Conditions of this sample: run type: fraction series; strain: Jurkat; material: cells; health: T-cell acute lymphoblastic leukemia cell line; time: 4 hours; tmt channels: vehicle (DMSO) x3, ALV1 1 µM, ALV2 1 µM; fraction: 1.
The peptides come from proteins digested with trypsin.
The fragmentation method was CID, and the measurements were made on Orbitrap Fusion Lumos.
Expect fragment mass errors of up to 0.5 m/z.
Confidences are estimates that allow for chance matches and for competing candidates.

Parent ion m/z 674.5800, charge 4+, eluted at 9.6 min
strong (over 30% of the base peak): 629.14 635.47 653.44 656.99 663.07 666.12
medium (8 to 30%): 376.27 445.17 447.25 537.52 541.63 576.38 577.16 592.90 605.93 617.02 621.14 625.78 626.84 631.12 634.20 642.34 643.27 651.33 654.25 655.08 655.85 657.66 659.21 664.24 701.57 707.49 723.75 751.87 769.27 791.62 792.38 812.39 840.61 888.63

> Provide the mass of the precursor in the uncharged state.
It is 2694.291 Da, since (m/z − 1.00728) × 4 gives that value.

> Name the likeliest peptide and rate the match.
[+229.1629]-SASPEVSEGHENQHGQESEAK[+229.1629]
Posterior probability: 99%

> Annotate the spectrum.
376.27 (y1) | 576.38 (y3) | 663.07 (y4) | 792.38 (y5) | 840.61 (y13^2+) | 605.93 (b10^2+) | 791.62 (b13^2+) | 888.63 (b15^2+) | 635.47 (b16^3+) | 447.25 (y2 or a3) | 664.24 (y4 13C)

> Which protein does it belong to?
Ribonuclease H1 (RNASEH1, O60930), residues 74 to 94.

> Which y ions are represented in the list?
y1, y3, y4, y5 and y13.

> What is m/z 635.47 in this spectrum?
Peak m/z 635.47 -> b16^3+: the first 16 residues (SASPEVSEGHENQHGQ), charge 3+.